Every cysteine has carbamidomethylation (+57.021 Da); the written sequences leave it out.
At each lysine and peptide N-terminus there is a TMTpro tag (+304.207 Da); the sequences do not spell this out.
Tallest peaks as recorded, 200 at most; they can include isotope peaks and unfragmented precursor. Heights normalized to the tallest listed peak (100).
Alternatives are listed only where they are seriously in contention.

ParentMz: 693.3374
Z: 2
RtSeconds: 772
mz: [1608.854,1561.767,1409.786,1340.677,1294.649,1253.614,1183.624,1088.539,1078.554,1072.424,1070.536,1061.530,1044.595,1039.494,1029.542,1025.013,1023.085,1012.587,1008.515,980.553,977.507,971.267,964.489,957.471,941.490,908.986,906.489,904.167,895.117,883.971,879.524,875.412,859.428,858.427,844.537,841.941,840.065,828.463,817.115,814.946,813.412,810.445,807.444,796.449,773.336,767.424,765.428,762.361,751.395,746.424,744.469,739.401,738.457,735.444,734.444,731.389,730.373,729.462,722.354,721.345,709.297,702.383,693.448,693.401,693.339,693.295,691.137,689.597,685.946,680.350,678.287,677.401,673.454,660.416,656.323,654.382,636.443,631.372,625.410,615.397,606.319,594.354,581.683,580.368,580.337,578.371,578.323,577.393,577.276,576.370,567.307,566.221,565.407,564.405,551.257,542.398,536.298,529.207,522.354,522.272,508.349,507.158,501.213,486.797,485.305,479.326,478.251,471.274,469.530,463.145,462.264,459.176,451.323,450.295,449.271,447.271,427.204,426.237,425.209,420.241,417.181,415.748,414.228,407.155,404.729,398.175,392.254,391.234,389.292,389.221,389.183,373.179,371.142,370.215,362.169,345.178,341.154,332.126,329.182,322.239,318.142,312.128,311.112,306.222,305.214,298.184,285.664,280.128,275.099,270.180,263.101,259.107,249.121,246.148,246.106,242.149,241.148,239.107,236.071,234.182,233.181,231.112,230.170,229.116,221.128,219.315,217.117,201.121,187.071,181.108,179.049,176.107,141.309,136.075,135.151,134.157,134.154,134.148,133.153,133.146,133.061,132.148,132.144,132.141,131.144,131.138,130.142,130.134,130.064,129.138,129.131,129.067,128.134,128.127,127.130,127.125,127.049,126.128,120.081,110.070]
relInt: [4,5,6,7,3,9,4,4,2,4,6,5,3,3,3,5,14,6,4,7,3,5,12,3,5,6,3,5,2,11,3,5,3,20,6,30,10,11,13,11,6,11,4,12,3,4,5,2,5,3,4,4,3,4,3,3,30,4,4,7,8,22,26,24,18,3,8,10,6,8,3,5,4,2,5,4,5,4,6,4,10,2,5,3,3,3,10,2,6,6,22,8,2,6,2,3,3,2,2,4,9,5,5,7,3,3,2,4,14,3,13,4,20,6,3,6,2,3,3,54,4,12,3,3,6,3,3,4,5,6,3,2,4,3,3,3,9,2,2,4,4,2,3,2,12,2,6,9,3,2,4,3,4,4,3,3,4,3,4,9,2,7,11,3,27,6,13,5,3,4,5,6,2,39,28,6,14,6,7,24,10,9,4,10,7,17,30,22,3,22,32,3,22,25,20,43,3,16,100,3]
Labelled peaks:
280.128,y2 +FN
420.241,b1 +D
567.307,b2 +F
730.373,b3 +Y
858.427,b4 +Q
1253.614,b7 +FTF
263.101,y2-NH3
1088.539,b6-H2O
702.383,a3
693.339,precursor^2
120.081,imm(F)
136.075,imm(Y)
305.214,cleaved tag
126.128,reporter ion
127.125,reporter ion
127.130,reporter ion
128.127,reporter ion
128.134,reporter ion
129.131,reporter ion
129.138,reporter ion
130.134,reporter ion
130.142,reporter ion
131.138,reporter ion
131.144,reporter ion
132.141,reporter ion
132.144,reporter ion
132.148,reporter ion
133.146,reporter ion
133.153,reporter ion
134.148,reporter ion
134.154,reporter ion
134.157,reporter ion
135.151,reporter ion
859.428,b4 13C
Candidate: DFYQFTFN (fairly high, 95%)
Modifications: only the fixed ones | Precursor error: -1.6 ppm | Share of listed intensity explained: 44% | From protein: DCN1-like protein 1 (DCUN1D1, Q96GG9) | Stretches of unproven order: F5-T6

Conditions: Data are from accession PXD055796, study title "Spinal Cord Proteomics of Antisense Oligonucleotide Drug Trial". The sample derives from Homo sapiens. Sample details: run type: fraction series; material: spinal cord tissue; extract: high-pH reversed-phase peptide fraction; fraction: 87. Peptides were produced with trypsin as the protease. Acquisition details: instrument Orbitrap Astral, fragmentation HCD.